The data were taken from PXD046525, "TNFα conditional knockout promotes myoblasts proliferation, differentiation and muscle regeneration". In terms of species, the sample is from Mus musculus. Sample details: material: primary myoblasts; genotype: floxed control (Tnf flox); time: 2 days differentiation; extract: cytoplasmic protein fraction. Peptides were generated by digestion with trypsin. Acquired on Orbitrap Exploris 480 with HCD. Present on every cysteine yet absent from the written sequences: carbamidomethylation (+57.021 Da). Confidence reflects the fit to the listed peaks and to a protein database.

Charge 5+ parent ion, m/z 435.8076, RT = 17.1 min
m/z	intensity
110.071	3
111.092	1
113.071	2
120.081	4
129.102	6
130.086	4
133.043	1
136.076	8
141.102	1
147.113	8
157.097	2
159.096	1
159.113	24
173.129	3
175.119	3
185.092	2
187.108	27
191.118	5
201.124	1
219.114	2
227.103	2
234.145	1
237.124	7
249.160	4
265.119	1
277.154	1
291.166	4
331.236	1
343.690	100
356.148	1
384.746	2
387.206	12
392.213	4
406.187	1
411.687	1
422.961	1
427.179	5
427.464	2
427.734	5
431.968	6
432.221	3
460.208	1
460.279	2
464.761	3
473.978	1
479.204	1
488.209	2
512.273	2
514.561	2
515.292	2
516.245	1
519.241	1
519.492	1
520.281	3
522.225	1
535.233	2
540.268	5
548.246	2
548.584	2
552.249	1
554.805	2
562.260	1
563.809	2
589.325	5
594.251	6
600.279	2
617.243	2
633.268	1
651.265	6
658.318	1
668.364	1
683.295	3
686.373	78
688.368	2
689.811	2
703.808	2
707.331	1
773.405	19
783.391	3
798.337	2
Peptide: TYLNHCELHRDACLTGSK
ID confidence: 90%
Mods: only the fixed ones
Chemical formula: C90H143N29O30S2
Calculated mass: 2173.9997 Da
Mass error: +0.9 ppm
Explained intensity: 11%
Source protein: Follistatin-related protein 1 (Fstl1, Q62356)
Precursor neutral mass: 2174.002 Da
Order not shown by the fragments: T1-Y2, L3-H5, C6-L14
Fragment matches:
147.113,y1+
234.145,y2+
291.166,y3+
392.213,y4+
516.245,y13+++
265.119,b2+
129.102,y1-H2O+
130.086,y1-NH3+
237.124,a2+
110.071,immonium H
133.043,immonium C(cam)
136.076,immonium Y
Probably co-isolated: VSPEEAIK (2+), giving b2+ 187.108, y3+ 331.236, y4+ 460.279, y6+ 686.373, y7+ 773.405